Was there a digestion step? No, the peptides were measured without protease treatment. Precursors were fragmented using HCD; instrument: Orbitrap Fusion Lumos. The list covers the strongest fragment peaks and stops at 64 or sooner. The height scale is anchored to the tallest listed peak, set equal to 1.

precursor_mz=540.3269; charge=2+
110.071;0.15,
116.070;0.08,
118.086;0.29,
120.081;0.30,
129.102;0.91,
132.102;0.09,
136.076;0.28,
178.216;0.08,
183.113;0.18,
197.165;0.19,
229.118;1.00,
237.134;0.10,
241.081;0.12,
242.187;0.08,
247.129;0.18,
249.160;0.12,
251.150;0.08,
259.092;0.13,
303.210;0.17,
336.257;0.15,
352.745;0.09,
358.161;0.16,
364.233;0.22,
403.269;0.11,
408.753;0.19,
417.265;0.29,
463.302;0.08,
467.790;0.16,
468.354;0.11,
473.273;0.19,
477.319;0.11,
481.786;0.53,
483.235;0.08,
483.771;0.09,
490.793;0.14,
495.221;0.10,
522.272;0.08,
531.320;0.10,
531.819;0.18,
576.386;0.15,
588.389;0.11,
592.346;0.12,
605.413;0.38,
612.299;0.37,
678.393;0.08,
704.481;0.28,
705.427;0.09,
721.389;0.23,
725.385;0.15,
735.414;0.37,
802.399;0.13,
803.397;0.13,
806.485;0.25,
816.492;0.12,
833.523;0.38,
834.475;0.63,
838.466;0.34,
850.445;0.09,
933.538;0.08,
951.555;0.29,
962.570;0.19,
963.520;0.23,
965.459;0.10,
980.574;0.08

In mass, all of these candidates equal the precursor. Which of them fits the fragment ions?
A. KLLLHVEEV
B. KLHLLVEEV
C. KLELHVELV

Option A. Ion types: b and y; matched: 16 for A, 13 for B and 6 for C.

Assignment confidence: confident
Fragment matches: 118.086 y1, 247.129 y2, 612.299 y5, 725.385 y6, 838.466 y7, 951.555 y8, 242.187 b2, 468.354 b4, 605.413 b5, 303.210 b5^2+, 704.481 b6, 352.745 b6^2+, 833.523 b7, 417.265 b7^2+, 962.570 b8, 481.786 b8^2+, 229.118 y2-H2O, 358.161 y3-H2O, 933.538 y8-H2O, 588.389 b5-NH3, 816.492 b7-NH3, 408.753 b7-NH3^2+, 473.273 b8-NH3^2+, 531.320 precursor-H2O^2+, 531.819 precursor-NH3^2+, 237.134 int(HV), 241.081 int(EE-H2O), 251.150 int(LH), 259.092 int(EE), 364.233 int(LLH), 463.302 int(LLHV), 477.319 int(LLLH), 495.221 int(HVEE), 110.071 H immonium